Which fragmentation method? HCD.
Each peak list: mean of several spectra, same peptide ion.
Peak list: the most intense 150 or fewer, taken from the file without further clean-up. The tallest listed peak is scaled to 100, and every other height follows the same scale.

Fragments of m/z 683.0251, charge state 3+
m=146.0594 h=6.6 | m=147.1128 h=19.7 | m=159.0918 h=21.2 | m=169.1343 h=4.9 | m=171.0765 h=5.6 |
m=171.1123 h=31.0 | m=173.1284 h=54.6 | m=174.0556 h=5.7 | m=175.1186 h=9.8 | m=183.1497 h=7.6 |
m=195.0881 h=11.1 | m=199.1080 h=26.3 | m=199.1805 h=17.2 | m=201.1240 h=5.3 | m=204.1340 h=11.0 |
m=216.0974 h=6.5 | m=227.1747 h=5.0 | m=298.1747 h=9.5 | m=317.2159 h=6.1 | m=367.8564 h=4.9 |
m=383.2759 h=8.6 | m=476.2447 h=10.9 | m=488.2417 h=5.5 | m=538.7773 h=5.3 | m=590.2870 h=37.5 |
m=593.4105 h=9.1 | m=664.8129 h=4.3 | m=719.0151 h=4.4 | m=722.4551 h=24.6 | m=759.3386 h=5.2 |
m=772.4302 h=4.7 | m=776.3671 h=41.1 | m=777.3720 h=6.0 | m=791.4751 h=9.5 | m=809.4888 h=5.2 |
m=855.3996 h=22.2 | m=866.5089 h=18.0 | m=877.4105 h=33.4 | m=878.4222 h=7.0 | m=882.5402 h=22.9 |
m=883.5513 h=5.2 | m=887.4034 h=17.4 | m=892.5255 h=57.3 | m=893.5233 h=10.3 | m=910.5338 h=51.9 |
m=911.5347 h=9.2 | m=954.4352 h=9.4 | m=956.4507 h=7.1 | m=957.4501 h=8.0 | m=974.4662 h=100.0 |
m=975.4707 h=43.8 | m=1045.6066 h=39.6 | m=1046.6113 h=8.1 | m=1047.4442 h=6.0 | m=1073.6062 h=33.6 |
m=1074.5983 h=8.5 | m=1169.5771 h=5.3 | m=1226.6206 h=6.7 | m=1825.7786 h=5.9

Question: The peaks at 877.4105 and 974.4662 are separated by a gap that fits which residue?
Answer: That is a gap of 97.0557, so it matches proline (P) (residue mass 97.0528).

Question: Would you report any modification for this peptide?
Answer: Negative.

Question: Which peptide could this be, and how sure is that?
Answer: LLRPIESTYPTWNNSQK
Reliability: 99%
Could also be: n/a

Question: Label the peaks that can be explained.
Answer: 974.47 y8, 892.53 b8-H2O, 910.53 b8, 975.47 y8+i, 776.37 y6, 1045.61 a9, 590.29 y5, 1073.61 b9, 877.41 y7, 171.11 int. PT-CO, 199.11 int. PT, 722.46 b6, 882.54 a8, 159.09 W immonium, 147.11 y1, 199.18 a2, 476.24 y4, 893.52 b8-H2O+i, 791.48 b7-H2O, 911.53 b8+i, 593.41 b5, 383.28 b3, 1074.60 b9+i, 1046.61 a9+i, 957.45 y8-NH3, 956.45 y8-H2O, 878.42 y7+i, 216.10 int. SQ, 777.37 y6+i, 809.49 b7, 883.55 a8+i, 759.34 y6-NH3, 227.17 b2

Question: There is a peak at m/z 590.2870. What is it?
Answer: The ion at m/z 590.2870 is y5, corresponding to the last 5 residues (NNSQK), charge 1+.

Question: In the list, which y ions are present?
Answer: y1, y4, y5, y6, y7 and y8.